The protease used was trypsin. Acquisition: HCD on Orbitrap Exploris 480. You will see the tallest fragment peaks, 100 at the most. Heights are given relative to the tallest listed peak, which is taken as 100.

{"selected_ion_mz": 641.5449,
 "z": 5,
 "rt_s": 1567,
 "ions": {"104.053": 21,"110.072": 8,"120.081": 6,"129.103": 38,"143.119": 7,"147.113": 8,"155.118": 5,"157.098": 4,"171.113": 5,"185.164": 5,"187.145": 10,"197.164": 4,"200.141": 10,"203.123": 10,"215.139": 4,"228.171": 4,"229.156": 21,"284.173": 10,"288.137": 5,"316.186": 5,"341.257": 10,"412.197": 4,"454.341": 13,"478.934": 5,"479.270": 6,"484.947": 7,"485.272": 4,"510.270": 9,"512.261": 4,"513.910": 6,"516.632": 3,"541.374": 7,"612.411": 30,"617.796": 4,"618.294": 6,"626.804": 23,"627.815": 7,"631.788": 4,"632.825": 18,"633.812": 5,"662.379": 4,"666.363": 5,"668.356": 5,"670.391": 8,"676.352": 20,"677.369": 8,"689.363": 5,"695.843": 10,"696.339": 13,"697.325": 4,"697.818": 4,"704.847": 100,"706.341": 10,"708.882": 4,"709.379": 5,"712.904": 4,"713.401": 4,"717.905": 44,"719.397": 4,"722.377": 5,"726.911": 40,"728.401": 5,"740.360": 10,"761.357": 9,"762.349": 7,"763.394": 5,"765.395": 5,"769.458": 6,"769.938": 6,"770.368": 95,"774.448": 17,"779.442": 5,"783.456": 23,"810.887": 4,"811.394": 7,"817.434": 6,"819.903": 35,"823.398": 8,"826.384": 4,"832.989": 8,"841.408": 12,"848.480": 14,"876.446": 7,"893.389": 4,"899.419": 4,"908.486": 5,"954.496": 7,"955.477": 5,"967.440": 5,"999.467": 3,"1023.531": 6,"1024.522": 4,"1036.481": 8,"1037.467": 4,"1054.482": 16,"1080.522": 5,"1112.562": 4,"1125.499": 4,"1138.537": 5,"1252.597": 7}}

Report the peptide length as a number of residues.
The peptide is 29 residues long.

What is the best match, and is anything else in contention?
KVIISAPGKNEDVTIVMGVNDDELRPEHK 99%

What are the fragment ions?
104.053 immonium M, 110.072 immonium H, 129.103 y1-H2O, 147.113 y1, 157.098 internal GV, 187.145 internal TI-CO, 215.139 internal TI, 228.171 b2, 284.173 y2, 288.137 internal VMG, 341.257 b3, 454.341 b4, 484.947 b14³⁺, 510.270 y4, 512.261 y8²⁺, 513.910 y13³⁺, 541.374 b5, 612.411 b6, 617.796 y10-H2O²⁺, 618.294 y10-NH3²⁺, 626.804 y10²⁺, 666.363 y5, 695.843 y12-H2O²⁺, 696.339 y12-NH3²⁺, 704.847 y12²⁺, 717.905 b14-H2O²⁺, 726.911 b14²⁺, 761.357 y13-H2O²⁺, 770.368 y13²⁺, 774.448 b15-H2O²⁺, 783.456 b15²⁺, 810.887 y14-H2O²⁺, 811.394 y14-NH3²⁺, 819.903 y14²⁺, 832.989 b16²⁺, 876.446 y15²⁺, 908.486 y7, 1023.531 y8, 1252.597 y10